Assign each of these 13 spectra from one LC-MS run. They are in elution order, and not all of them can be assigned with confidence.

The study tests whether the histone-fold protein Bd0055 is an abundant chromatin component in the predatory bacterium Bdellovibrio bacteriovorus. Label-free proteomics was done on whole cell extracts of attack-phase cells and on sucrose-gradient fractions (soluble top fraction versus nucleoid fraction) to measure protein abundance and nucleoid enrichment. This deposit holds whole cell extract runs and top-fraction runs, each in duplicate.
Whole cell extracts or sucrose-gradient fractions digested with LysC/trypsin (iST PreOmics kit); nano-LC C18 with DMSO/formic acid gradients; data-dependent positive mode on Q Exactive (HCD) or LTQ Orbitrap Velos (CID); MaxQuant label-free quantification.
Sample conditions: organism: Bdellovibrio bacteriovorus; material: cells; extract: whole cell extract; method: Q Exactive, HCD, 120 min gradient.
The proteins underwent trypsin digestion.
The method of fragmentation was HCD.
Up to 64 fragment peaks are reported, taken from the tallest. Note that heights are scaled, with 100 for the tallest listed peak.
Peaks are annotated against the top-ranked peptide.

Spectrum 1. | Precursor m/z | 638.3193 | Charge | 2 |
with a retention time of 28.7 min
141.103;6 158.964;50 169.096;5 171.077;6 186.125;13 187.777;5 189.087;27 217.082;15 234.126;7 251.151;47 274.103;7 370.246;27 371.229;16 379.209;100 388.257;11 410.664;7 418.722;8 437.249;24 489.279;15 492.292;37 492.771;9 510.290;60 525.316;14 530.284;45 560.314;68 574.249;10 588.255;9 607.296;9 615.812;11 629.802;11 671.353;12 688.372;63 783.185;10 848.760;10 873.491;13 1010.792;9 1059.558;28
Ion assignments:
m/z 189.087: a2
m/z 217.082: b2
m/z 274.103: b3
m/z 437.249: y7 2+
m/z 489.279: y4
m/z 492.771: y8-H2O 2+
m/z 530.284: y9 2+
m/z 560.314: y5
m/z 588.255: b5
m/z 629.802: prec-NH3 2+
m/z 671.353: y6-NH3
m/z 688.372: y6
m/z 873.491: y7
m/z 1059.558: y9
Top candidate: SEGEK(+57.02)QASINR
Reliability: moderate

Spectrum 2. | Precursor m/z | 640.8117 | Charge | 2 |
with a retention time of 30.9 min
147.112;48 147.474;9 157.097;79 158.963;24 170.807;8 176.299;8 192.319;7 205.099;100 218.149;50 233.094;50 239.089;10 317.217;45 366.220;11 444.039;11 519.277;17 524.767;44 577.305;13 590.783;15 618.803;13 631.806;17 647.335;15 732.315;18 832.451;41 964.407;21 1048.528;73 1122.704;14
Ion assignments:
m/z 147.112: y1
m/z 205.099: a2
m/z 218.149: y2
m/z 233.094: b2
m/z 317.217: y3
m/z 519.277: y5
m/z 524.767: y9 2+
m/z 631.806: prec-H2O 2+
m/z 647.335: y6
m/z 832.451: y7
m/z 964.407: b8
m/z 1048.528: y9
Top candidate: TMTDK(+57.02)QSDVAK
Reliability: moderate

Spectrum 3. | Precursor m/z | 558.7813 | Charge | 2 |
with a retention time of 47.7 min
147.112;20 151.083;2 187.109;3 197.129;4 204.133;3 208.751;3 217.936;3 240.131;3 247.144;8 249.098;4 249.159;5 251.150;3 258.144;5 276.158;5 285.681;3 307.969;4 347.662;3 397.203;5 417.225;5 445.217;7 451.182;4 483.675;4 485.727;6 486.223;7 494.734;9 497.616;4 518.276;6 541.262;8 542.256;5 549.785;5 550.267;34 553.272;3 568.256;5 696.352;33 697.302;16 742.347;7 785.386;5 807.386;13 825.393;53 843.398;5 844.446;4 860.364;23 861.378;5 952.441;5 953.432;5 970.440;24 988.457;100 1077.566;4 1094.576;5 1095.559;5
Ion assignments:
m/z 147.112: y1
m/z 258.144: y2-H2O
m/z 276.158: y2
m/z 485.727: b8 2+
m/z 486.223: y8-NH3 2+
m/z 494.734: y8 2+
m/z 550.267: prec-NH3 2+
m/z 696.352: y6
m/z 807.386: y7-H2O
m/z 825.393: y7
m/z 952.441: b8-H2O
m/z 970.440: b8
m/z 988.457: y8
Top candidate: KYEGLEVEK with a sodium ion in place of a proton (+21.982 Da); the site is not settled
Reliability: high

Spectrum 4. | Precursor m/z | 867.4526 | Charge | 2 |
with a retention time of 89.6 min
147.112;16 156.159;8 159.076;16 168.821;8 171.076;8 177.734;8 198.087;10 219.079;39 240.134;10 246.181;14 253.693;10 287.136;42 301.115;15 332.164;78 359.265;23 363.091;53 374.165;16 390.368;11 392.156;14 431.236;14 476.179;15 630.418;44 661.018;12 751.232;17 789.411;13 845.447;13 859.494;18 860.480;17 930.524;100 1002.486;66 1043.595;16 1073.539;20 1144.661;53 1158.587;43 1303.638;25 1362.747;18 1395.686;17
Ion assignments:
m/z 147.112: y1
m/z 159.076: b2
m/z 246.181: y2
m/z 287.136: b3
m/z 301.115: int(ANN(+0.98))
m/z 359.265: y3
m/z 374.165: b4
m/z 630.418: y6
m/z 859.494: y8
m/z 930.524: y9
m/z 1043.595: y10
m/z 1144.661: y11
Top candidate: SAQSSETIANN(+0.98)TGILVK
Reliability: moderate
Alternatives: SAQSSETIAN(+0.98)NTGILVK, very low
The peaks do not settle the modification site.

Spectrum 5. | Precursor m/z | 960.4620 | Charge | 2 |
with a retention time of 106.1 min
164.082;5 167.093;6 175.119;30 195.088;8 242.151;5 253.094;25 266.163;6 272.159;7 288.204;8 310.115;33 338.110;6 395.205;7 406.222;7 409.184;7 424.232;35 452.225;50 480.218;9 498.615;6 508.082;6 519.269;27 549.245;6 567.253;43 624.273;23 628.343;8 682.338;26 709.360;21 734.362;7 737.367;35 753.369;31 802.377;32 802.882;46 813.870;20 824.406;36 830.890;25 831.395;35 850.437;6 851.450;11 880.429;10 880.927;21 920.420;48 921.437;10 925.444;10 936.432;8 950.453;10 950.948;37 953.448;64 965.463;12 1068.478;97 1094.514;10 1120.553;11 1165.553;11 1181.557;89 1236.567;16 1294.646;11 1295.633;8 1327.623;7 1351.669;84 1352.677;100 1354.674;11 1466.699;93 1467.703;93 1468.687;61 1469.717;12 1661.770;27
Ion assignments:
m/z 167.093: int(GH-CO)
m/z 175.119: y1
m/z 195.088: int(GH)
m/z 253.094: int(HD)
m/z 310.115: int(GHD)
m/z 409.184: int(VGHD)
m/z 424.232: a5
m/z 452.225: b5
m/z 519.269: y4
m/z 549.245: b6-H2O
m/z 567.253: b6
m/z 624.273: b7
m/z 682.338: y5
m/z 709.360: a8
m/z 737.367: b8
m/z 753.369: y6
m/z 802.377: y14 2+
m/z 802.882: y14 2+ M+1
m/z 824.406: y7
m/z 830.890: y15 2+
m/z 831.395: y15 2+ M+1
m/z 850.437: b9
m/z 880.429: y16 2+
m/z 880.927: y16 2+ M+1
m/z 936.432: y8-NH3
m/z 950.453: prec-H2O 2+
m/z 950.948: prec-NH3 2+
m/z 953.448: y8
m/z 965.463: b10
m/z 1068.478: y9
m/z 1094.514: b11
m/z 1165.553: b12
m/z 1181.557: y10
m/z 1294.646: y11
m/z 1351.669: y12
m/z 1352.677: y12 M+1
m/z 1466.699: y13
m/z 1467.703: y13 M+1
m/z 1468.687: b15-H2O
Top candidate: ASVGHDGLIDEAAYSWAR with an M+2 precursor
Reliability: very high

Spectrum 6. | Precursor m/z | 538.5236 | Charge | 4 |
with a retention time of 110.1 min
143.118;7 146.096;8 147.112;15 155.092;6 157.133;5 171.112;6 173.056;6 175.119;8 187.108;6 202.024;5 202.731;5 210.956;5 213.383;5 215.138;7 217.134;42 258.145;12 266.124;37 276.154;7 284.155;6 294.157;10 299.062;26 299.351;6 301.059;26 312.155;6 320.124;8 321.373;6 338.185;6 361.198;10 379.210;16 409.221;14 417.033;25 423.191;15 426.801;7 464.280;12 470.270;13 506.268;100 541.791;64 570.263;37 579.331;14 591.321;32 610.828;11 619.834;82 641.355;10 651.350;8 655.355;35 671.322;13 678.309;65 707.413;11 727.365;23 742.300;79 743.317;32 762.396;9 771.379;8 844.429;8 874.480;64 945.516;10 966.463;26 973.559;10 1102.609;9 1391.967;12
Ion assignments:
m/z 143.118: int(GL-CO)
m/z 147.112: y1
m/z 171.112: int(GL)
m/z 173.056: int(DG)
m/z 258.145: y2-H2O
m/z 266.124: b2
m/z 276.154: y2
m/z 320.124: int(GDF)
m/z 361.198: b3-H2O
m/z 379.210: b3
m/z 423.191: y3
m/z 470.270: b14 3+
m/z 506.268: b9 2+
m/z 541.791: b10 2+
m/z 570.263: y4
m/z 591.321: b11 2+
m/z 610.828: b12-H2O 2+
m/z 619.834: b12 2+
m/z 655.355: b13 2+
m/z 678.309: y6-CH4SO
m/z 742.300: y6
m/z 771.379: y15-H2O 2+
m/z 874.480: b8
Top candidate: HQLPDGLLHAVGAVGDFM(+15.99)EK with an M+1 precursor
Reliability: very high

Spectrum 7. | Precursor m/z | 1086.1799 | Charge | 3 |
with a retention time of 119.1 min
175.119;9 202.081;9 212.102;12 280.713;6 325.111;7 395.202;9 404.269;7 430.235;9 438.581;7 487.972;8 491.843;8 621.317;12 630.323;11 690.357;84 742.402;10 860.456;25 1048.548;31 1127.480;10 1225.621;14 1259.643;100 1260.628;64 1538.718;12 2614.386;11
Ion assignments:
m/z 175.119: y1
m/z 202.081: int(NS)
m/z 212.102: int(PN)
m/z 621.317: y12-H2O 2+
m/z 630.323: y12 2+
m/z 690.357: y6
m/z 742.402: b6
m/z 860.456: y8
m/z 1048.548: y10
m/z 1259.643: y12
m/z 1538.718: b13-NH3
Top candidate: LLQQQMQGQQQEDYGGYPNSTGLPEAAFR with an M+2 precursor
Reliability: low

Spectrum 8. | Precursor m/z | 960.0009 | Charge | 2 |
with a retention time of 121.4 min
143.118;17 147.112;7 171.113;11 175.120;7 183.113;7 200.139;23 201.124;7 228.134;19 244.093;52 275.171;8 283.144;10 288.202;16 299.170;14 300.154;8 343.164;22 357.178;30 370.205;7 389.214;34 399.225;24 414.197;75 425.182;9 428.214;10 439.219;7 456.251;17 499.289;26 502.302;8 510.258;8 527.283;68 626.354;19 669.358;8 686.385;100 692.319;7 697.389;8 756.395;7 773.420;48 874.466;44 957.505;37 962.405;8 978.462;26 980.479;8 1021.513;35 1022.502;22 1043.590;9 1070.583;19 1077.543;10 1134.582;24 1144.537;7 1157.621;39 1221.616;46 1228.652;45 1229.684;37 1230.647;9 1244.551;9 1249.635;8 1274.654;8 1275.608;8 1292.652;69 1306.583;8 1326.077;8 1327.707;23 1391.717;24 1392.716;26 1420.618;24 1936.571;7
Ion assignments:
m/z 143.118: a2
m/z 147.112: y1
m/z 171.113: b2
m/z 200.139: y2-H2O
m/z 201.124: y2-NH3
m/z 228.134: int(VQ)
m/z 244.093: int(QD)
m/z 275.171: y3
m/z 299.170: b3
m/z 343.164: int(VQD)
m/z 357.178: int(QDL)
m/z 389.214: y4
m/z 399.225: int(DLVA)
m/z 414.197: b4
m/z 499.289: a5
m/z 502.302: y5
m/z 510.258: b5-NH3
m/z 527.283: b5
m/z 626.354: b6
m/z 669.358: y7-NH3
m/z 686.385: y7
m/z 697.389: b7
m/z 756.395: y8-NH3
m/z 773.420: y8
m/z 874.466: y9
m/z 957.505: y10-CH4SO
m/z 1021.513: y10
m/z 1070.583: y11-CH4SO
m/z 1134.582: y11
m/z 1157.621: y12-CH4SO
m/z 1221.616: y12
m/z 1228.652: y13-CH4SO
m/z 1274.654: y13-H2O
m/z 1275.608: y13-NH3
m/z 1292.652: y13
m/z 1391.717: y14
m/z 1392.716: y14 M+1
Top candidate: AVQDLVASLM(+15.99)TSPSINGAK with an M+1 precursor
Reliability: very high

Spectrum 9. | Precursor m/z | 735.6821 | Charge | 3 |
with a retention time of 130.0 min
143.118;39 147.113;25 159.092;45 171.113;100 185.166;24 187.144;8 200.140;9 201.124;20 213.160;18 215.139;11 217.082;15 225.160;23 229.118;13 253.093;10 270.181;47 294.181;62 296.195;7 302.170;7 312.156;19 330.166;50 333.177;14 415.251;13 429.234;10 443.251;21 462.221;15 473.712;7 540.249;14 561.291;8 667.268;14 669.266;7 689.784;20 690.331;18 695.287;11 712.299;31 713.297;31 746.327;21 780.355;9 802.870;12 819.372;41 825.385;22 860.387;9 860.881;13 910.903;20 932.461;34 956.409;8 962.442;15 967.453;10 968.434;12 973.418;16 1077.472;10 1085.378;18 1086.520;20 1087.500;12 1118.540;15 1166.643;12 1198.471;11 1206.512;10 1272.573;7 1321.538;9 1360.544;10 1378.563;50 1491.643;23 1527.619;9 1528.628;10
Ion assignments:
m/z 147.113: y1
m/z 159.092: immonium W
m/z 217.082: b2
m/z 302.170: a3
m/z 312.156: b3-H2O
m/z 330.166: b3
m/z 333.177: y3
m/z 462.221: y4
m/z 561.291: y5
m/z 690.331: y6
m/z 695.287: b6-H2O
m/z 713.297: b6
m/z 819.372: y7
m/z 932.461: y8
m/z 973.418: b8
m/z 1118.540: y9
m/z 1272.573: b10
Top candidate: ESLMHDPYLWLEEVEGEK with an M+1 precursor
Reliability: very high

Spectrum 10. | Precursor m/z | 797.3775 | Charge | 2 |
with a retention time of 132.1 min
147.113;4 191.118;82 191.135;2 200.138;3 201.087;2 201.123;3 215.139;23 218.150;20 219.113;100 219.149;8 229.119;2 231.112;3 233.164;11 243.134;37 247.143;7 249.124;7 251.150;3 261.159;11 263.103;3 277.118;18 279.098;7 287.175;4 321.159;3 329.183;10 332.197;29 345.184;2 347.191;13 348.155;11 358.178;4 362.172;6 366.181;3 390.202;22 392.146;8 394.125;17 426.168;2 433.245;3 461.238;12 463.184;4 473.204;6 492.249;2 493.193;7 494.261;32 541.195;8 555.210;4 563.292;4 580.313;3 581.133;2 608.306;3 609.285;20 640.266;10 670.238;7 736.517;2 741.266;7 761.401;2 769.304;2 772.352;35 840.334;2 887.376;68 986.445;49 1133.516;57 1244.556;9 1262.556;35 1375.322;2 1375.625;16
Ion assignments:
m/z 147.113: y1
m/z 191.118: a2
m/z 200.138: y2-H2O
m/z 201.087: int(EA)
m/z 201.123: y2-NH3
m/z 215.139: int(LE-CO)
m/z 218.150: y2
m/z 219.113: b2
m/z 219.149: int(FV-CO)
m/z 233.164: int(FL-CO)
m/z 243.134: int(LE)
m/z 247.143: int(FV)
m/z 249.124: int(EF-CO)
m/z 261.159: int(FL)
m/z 263.103: int(DF)
m/z 277.118: int(EF)
m/z 279.098: int(DY)
m/z 329.183: y3-H2O
m/z 332.197: b3
m/z 347.191: y3
m/z 348.155: int(FEA)
m/z 362.172: int(FVD)
m/z 390.202: int(FLE)
m/z 392.146: int(DFE)
m/z 394.125: int(DYD)
m/z 426.168: int(YDF)
m/z 433.245: a4
m/z 461.238: b4
m/z 463.184: int(DFEA)
m/z 493.193: int(VDYD)
m/z 494.261: y4
m/z 541.195: int(DYDF)
m/z 555.210: int(YDFE)
m/z 580.313: a5
m/z 608.306: b5
m/z 609.285: y5
m/z 772.352: y6
m/z 887.376: y7
m/z 986.445: y8
m/z 1133.516: y9
m/z 1244.556: y10-H2O
m/z 1262.556: y10
Top candidate: AFLEFVDYDFEAK
Reliability: very high

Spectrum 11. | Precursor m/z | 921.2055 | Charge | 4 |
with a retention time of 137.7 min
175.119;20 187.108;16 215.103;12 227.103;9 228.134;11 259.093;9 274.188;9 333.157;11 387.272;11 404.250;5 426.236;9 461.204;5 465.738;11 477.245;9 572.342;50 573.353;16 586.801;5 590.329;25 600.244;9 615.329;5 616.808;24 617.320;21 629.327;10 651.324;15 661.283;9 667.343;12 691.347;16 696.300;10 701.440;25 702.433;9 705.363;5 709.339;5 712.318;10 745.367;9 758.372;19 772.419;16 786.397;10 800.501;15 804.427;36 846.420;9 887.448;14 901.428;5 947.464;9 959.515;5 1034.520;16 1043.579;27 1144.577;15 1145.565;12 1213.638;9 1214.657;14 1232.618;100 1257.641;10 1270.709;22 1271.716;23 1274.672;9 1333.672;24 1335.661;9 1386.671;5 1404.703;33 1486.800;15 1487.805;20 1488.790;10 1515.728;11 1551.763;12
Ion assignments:
m/z 187.108: a2
m/z 215.103: b2
m/z 227.103: int(PE)
m/z 228.134: int(NI)
m/z 259.093: int(EE)
m/z 333.157: int(NAF)
m/z 404.250: y3
m/z 426.236: int(PAAK(+58.01))
m/z 461.204: int(EMLS)
m/z 477.245: int(PELH)
m/z 572.342: y5
m/z 590.329: int(PELHI)
m/z 616.808: y11 2+
m/z 629.327: b11 2+
m/z 661.283: int(PTFDAE)
m/z 667.343: y12 2+
m/z 691.347: b6
m/z 712.318: int(PENIEE)
m/z 758.372: b13 2+
m/z 772.419: y7
m/z 804.427: b7
m/z 887.448: y8
m/z 1034.520: y9
m/z 1144.577: b10
m/z 1232.618: y11
m/z 1257.641: b11
m/z 1333.672: y12
m/z 1386.671: b12
m/z 1404.703: y13
m/z 1515.728: b13
m/z 1551.763: y14
Top candidate: VDPELHIPENIEEMLSVNAFATPTFDAEPAAK(+58.01)K
Reliability: low
Alternatives: VDPELHIPENIEEMLSVNAFATPTFDAEPAAKK(+58.01), very low
The peaks do not settle the modification site.

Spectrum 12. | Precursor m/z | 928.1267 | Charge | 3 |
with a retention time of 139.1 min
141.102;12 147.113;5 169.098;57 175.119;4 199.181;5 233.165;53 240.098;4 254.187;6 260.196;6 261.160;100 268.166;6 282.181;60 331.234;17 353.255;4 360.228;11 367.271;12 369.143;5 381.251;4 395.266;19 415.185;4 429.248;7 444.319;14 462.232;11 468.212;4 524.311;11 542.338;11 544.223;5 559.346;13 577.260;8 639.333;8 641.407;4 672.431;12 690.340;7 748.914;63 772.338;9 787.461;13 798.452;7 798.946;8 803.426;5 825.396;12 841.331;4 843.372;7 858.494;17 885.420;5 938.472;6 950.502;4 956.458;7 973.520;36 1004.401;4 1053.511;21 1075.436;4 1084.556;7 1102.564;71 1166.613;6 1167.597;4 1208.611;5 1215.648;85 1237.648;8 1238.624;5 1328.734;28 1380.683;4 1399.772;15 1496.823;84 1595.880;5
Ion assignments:
m/z 175.119: y1
m/z 240.098: b2-H2O
m/z 369.143: b3-H2O
m/z 462.232: y4
m/z 468.212: b4-H2O
m/z 577.260: y5
m/z 690.340: y6
m/z 803.426: y7
m/z 950.502: y8
m/z 1208.611: y11
m/z 1380.683: y13
Top candidate: EQEVYLGEIPLMTANGSFIIN(+0.98)GTER
Reliability: moderate

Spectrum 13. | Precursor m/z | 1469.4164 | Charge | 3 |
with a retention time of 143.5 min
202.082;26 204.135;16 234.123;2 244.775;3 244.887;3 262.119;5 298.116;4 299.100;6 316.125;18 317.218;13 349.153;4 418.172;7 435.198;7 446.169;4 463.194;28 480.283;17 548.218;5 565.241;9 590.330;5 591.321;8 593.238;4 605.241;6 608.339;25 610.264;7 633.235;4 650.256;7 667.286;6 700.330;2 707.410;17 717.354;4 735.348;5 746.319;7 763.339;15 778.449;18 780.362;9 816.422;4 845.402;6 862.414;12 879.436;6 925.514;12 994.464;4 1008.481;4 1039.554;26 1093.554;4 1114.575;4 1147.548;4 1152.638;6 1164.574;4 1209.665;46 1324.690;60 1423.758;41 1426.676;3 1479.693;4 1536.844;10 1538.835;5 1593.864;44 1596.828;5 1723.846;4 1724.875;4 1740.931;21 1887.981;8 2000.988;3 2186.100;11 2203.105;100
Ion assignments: none made
Top candidate: unidentified